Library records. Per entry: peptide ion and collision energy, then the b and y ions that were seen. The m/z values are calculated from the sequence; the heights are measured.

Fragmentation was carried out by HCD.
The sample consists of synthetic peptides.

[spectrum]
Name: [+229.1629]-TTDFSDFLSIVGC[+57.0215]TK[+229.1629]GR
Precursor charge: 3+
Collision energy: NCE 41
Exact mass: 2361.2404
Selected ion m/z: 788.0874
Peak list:
175.119 ... 1600 [y1+]
232.140 ... 400 [y2+]
331.218 ... 1899 [b1+]
432.266 ... 900 [b2+]
454.253 ... 900 [y6++]
503.787 ... 600 [y7++]
547.292 ... 7002 [b3+]
560.329 ... 900 [y8++]
589.398 ... 400 [y3+]
603.845 ... 800 [y9++]
660.387 ... 500 [y10++]
694.361 ... 2200 [b4+]
733.921 ... 1300 [y11++]
781.393 ... 800 [b5+]
850.477 ... 800 [y5+]
896.420 ... 10000 [b6+]
907.498 ... 3501 [y6+]
908.485 ... 2000 [y14++]
1006.567 ... 2600 [y7+]
1043.488 ... 3201 [b7+]
1119.651 ... 900 [y8+]
1156.572 ... 800 [b8+]
1206.683 ... 1801 [y9+]
1243.604 ... 600 [b9+]
1319.767 ... 700 [y10+]

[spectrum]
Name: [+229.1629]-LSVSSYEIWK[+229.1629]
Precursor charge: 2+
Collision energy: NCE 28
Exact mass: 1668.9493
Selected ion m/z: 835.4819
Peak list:
343.254 ... 10000 [b1+]
376.276 ... 10000 [y1+]
430.286 ... 6665 [b2+]
529.355 ... 6665 [b3+]
562.355 ... 10000 [y2+]
675.439 ... 3333 [y3+]
995.525 ... 3333 [b7+]

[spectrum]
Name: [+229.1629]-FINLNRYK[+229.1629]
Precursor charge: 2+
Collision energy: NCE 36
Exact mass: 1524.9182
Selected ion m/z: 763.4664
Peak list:
376.276 ... 8599 [y1+]
377.239 ... 10000 [b1+]
405.245 ... 300 [y4++]
461.787 ... 500 [y5++]
490.323 ... 4299 [b2+]
494.301 ... 2400 [b6++]
539.339 ... 3799 [y2+]
575.351 ... 800 [y7++]
604.366 ... 4299 [b3+]
695.440 ... 700 [y3+]
717.450 ... 2700 [b4+]
809.483 ... 1700 [y4+]
831.493 ... 1600 [b5+]
922.567 ... 1801 [y5+]
987.594 ... 1801 [b6+]
1036.610 ... 6401 [y6+]
1149.694 ... 6699 [y7+]

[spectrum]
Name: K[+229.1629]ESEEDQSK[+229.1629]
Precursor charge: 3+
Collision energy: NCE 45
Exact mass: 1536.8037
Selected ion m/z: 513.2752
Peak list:
287.674 ... 400 [b3++]
376.276 ... 8301 [y1+]
463.308 ... 10000 [y2+]
487.308 ... 6201 [b2+]
574.340 ... 7100 [b3+]
591.366 ... 2000 [y3+]
703.382 ... 2400 [b4+]
706.393 ... 1400 [y4+]
832.425 ... 900 [b5+]
835.436 ... 500 [y5+]
947.452 ... 500 [b6+]

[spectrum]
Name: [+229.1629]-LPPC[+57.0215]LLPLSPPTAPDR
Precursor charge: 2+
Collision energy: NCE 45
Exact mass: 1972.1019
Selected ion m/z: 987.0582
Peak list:
175.119 ... 10000 [y1+]
290.146 ... 337 [y2+]
343.254 ... 8652 [b1+]
387.199 ... 3372 [y3+]
440.307 ... 1236 [b2+]
458.236 ... 2135 [y4+]
559.283 ... 337 [y5+]
656.336 ... 1124 [y6+]
697.390 ... 1011 [b4+]
753.389 ... 5059 [y7+]
810.474 ... 787 [b5+]
840.421 ... 1461 [y8+]
923.559 ... 674 [b6+]
953.505 ... 787 [y9+]
1050.558 ... 7192 [y10+]
1163.642 ... 1124 [y11+]
1276.726 ... 787 [y12+]
1436.757 ... 337 [y13+]
1533.809 ... 450 [y14+]
1630.862 ... 337 [y15+]

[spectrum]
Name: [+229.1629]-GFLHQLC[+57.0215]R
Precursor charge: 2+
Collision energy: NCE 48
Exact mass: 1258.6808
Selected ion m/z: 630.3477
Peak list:
175.119 ... 5601 [y1+]
287.192 ... 4800 [b1+]
335.150 ... 1400 [y2+]
342.705 ... 1200 [b4++]
357.179 ... 200 [y5++]
406.734 ... 1000 [b5++]
434.260 ... 10000 [b2+]
448.234 ... 1000 [y3+]
547.344 ... 9902 [b3+]
576.292 ... 1000 [y4+]
684.403 ... 1899 [b4+]
713.351 ... 600 [y5+]
812.462 ... 300 [b5+]
826.435 ... 300 [y6+]

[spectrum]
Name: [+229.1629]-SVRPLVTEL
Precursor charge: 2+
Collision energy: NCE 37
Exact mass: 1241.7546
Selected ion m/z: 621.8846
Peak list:
132.102 ... 900 [y1+]
261.145 ... 600 [y2+]
317.202 ... 1100 [b1+]
335.216 ... 300 [b4++]
362.192 ... 900 [y3+]
391.758 ... 1300 [b5++]
416.271 ... 1100 [b2+]
441.292 ... 2000 [b6++]
491.816 ... 2500 [b7++]
556.337 ... 10000 [b8++]
572.372 ... 1400 [b3+]
671.397 ... 700 [y6+]
782.509 ... 600 [b5+]
827.499 ... 200 [y7+]
881.577 ... 900 [b6+]
926.567 ... 500 [y8+]
982.625 ... 500 [b7+]
1111.667 ... 300 [b8+]